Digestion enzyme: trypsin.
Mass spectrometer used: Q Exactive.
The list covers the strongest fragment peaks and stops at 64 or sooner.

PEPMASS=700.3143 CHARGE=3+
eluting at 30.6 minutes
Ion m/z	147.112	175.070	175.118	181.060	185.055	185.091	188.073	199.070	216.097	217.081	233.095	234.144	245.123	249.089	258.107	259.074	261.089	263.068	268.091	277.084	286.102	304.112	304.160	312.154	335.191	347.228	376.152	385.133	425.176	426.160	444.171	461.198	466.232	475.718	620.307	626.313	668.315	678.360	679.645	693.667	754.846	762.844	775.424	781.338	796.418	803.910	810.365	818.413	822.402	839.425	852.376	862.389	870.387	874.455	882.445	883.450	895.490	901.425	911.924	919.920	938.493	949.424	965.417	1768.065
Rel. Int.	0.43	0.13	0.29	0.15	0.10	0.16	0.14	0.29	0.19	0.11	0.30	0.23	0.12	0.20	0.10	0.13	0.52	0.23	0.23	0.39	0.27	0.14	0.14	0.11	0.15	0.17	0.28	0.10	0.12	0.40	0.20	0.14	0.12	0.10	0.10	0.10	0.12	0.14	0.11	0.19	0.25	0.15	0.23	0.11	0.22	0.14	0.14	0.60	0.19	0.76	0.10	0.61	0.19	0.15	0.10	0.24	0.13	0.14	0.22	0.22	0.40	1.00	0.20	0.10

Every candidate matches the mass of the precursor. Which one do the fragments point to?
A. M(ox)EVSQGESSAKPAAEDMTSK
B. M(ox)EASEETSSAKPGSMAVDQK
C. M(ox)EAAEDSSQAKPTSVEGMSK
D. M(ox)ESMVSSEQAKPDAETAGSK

(A)
The matched b and y ions number 12 for A, 3 for B, 4 for C and 4 for D.

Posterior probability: 99%
Fragment ions: 147.112 is y1 | 234.144 is y2 | 335.191 is y3 | 466.232 is y4 | 781.338 is y7 | 852.376 is y8 | 949.424 is y9 | 754.846 is y15(2+) | 862.389 is y17(2+) | 911.924 is y18(2+) | 277.084 is b2 | 376.152 is b3 | 810.365 is y16-17(2+) | 259.074 is b2-18 | 312.154 is b3-64 | 249.089 is a2 | 286.102 is internal ESS-18 | 304.112 is internal ESS